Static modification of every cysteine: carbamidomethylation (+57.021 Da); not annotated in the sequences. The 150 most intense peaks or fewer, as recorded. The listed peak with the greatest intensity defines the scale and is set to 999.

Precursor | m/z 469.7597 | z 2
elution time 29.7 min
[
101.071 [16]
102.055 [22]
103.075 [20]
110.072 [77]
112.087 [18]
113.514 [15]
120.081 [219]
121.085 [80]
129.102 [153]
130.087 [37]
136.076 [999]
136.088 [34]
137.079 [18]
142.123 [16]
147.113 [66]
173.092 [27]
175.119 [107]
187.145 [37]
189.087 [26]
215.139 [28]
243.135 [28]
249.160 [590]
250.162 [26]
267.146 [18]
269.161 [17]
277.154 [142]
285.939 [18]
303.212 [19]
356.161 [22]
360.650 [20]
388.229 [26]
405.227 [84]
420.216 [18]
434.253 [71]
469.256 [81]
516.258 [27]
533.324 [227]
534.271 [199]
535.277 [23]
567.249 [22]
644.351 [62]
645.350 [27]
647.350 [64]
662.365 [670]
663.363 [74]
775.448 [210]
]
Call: YLEVMRK
Conf.: near certain, 99%
Alternative assignments: none close
Formula: C42H71N11O11S
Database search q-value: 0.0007
Organism: Homo sapiens
Neutral mass: 937.505 Da
Residues whose order the peaks leave open: none
Peak identities:
y1: 147.113
y2: 303.212
y3: 434.253
y4: 533.324
y5: 662.365
y6: 775.448
y6++: 388.229
b2: 277.154
y1-H2O: 129.102
y1-NH3: 130.087
y5-H2O: 644.351
a2: 249.160
internal-LE-CO: 215.139
internal-LE: 243.135
internal-EVMR: 516.258
imm. E: 102.055
imm. R-NH3: 112.087
imm. Y: 136.076
imm. Y 13C: 137.079
a2 13C: 250.162
y5-H2O 13C: 645.350
y5 13C: 663.363

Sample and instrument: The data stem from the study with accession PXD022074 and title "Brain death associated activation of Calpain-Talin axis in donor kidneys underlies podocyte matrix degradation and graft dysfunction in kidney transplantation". Source species: Homo sapiens. The sample: run type: fraction series; material: kidney cortex biopsy, pooled; fraction: gel slice 16. The peptides result from digestion with trypsin. Source instrument: Q Exactive HF.